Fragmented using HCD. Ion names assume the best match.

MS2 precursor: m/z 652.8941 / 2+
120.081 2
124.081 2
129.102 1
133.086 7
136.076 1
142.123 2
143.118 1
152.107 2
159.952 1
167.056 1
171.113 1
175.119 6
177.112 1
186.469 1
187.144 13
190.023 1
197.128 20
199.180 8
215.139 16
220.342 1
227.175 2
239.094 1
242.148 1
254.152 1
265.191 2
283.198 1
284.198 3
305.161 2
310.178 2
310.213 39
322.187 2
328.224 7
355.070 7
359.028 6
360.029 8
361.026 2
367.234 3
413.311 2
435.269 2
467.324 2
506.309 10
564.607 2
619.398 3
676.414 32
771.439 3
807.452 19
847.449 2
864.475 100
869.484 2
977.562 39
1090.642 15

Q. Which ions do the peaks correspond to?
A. immonium F = 120.081, int(LG-CO) = 143.118, int(LG) = 171.113, y(1) = 175.119, a(2) = 187.144, b(2)-H2O = 197.128, int(LL-CO) = 199.180, b(2) = 215.139, int(LL) = 227.175, int(GLA) = 242.148, int(LLG) = 284.198, y(2)-NH3 = 305.161, b(3)-H2O = 310.213, y(2) = 322.187, b(3) = 328.224, y(3) = 435.269, y(4) = 506.309, y(5) = 619.398, y(6) = 676.414, y(7) = 807.452, y(8)-NH3 = 847.449, y(8) = 864.475, y(9) = 977.562, y(10) = 1090.642

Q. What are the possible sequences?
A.
- LTLLGMGLALFR, probability 99%

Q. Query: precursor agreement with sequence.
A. From the calculated m/z, 652.8916, an error of +3.9 ppm follows.

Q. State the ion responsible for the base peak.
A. The ion at m/z 864.475 is y(8), corresponding to the last 8 residues (GMGLALFR), charge 1+.

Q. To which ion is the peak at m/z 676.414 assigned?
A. Ion: y(6). m/z: 676.414. Corresponds to the last 6 residues (GLALFR), charge 1+.

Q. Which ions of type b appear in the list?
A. b2 and b3.